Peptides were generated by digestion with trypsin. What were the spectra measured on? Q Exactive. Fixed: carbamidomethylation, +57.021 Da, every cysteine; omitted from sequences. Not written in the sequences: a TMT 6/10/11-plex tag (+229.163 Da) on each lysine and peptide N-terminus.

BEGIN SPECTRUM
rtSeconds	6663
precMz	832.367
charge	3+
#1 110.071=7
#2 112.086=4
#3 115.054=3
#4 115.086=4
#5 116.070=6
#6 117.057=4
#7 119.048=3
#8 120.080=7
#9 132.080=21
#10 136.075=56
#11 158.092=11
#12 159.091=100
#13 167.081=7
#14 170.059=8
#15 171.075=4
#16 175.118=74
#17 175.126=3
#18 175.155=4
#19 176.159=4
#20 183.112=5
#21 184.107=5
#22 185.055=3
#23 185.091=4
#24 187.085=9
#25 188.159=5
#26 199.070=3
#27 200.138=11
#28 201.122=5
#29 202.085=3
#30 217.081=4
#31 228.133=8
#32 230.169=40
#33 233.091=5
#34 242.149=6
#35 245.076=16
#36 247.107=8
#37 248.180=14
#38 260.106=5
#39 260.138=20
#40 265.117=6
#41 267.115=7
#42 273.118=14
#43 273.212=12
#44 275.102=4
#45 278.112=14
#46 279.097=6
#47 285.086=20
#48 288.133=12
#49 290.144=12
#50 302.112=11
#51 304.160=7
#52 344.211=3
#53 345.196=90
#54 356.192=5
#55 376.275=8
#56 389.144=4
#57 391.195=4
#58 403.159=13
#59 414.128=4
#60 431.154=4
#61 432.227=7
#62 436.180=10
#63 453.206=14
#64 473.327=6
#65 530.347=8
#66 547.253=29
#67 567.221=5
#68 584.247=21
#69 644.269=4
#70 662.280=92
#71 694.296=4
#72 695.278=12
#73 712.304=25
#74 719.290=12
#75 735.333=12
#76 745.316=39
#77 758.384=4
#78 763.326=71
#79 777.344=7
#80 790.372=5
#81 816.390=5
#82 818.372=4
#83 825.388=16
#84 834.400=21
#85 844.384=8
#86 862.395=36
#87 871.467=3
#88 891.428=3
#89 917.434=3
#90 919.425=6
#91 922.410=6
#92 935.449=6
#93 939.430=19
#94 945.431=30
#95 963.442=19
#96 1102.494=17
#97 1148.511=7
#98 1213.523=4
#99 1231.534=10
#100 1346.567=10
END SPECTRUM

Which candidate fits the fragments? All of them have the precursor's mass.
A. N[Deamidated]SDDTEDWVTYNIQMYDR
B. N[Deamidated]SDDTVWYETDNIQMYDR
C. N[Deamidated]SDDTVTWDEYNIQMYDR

Final answer: C, N[Deamidated]SDDTVTWDEYNIQMYDR.

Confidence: 99%
Identified fragments: R-17 immonium at 112.086, Y immonium at 136.075, y1-17 at 158.092, W immonium at 159.091, y1 at 175.118, TV-18 internal at 183.112, DT-18 internal at 199.070, NI-28 internal at 200.138, TV internal at 201.122, DT internal at 217.081, NI internal at 228.133, cleaved tag at 230.169, IQ internal at 242.149, DE internal at 245.076, QM internal at 260.106, TW-28 internal at 260.138, y2-17 at 273.118, YN internal at 278.112, YD internal at 279.097, TW internal at 288.133, y2 at 290.144, WD internal at 302.112, b1 at 345.196, NIQ internal at 356.192, YNI internal at 391.195, TWD internal at 403.159, WDE internal at 431.154, b2 at 432.227, y3-17 at 436.180, y3 at 453.206, b3 at 547.253, y4-17 at 567.221, y4 at 584.247, b4-18 at 644.269, b4 at 662.280, y5-18 at 694.296, y5-17 at 695.278, y5 at 712.304, a5 at 735.333, b5-18 at 745.316, b5 at 763.326, y6 at 825.388, a6 at 834.400, b6-18 at 844.384, b6 at 862.395, y7-17 at 922.410, a7 at 935.449, y7 at 939.430, b7-18 at 945.431, b7 at 963.442, y8 at 1102.494, y9-18 at 1213.523, y9 at 1231.534, y10 at 1346.567